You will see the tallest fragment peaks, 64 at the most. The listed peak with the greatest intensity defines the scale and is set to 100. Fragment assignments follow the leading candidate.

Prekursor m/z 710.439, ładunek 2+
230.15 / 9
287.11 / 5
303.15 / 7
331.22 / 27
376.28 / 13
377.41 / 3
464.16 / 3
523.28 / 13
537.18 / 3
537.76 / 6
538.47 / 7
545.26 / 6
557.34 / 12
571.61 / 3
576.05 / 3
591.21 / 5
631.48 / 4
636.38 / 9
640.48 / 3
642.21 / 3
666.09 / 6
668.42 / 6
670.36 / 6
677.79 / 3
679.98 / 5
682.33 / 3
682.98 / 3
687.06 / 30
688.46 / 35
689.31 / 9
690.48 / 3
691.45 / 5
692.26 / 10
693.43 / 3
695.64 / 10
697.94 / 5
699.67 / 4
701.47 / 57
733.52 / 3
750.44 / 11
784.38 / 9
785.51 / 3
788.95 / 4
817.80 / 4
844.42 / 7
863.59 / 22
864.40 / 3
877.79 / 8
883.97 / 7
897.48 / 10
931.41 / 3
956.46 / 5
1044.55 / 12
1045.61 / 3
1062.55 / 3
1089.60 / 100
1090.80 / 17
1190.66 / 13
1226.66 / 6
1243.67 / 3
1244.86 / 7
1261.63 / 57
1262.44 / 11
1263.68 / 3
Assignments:
  376.28 y1 +K(+229.16)
  523.28 y2 +F
  636.38 y3 +L
  750.44 y4 +N
  863.59 y5 +L
  1089.60 y7 +PE
  545.26 y7++
  331.22 b1 +(+229.16)-T
  557.34 b3 +PE
  670.36 b4 +L
  784.38 b5 +N
  897.48 b6 +L
  1044.55 b7 +F
  303.15 a1
  701.47 precursor-H2O++
  377.41 y1 13C
  785.51 b5 13C
  864.40 y5 13C
  1045.61 b7 13C
Candidate sequences:
1) (+229.16)-TPELNLFK(+229.16) - very high, 99%
PTMs: a TMT 6/10/11-plex tag on the N-terminus and a TMT 6/10/11-plex tag on K8
Monoisotopic mass: 1418.8539 Da
Bond coverage: 6 of 7
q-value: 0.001
Protein: Glucose-6-phosphate 1-dehydrogenase (zwf, Q8XCJ6)
Precursor neutral mass: 1418.863 Da
Order not shown by the fragments: P2-E3

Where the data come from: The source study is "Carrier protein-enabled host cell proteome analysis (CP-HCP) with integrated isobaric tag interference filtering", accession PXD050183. The sample comes from Escherichia coli. Experimental condition: strain: DH5-alpha; material: cell lysate digest; medium: LB broth. Protein cleavage by trypsin. Spectra were recorded on Orbitrap Fusion using CID fragmentation. Fragment m/z values are accurate only to about 0.5.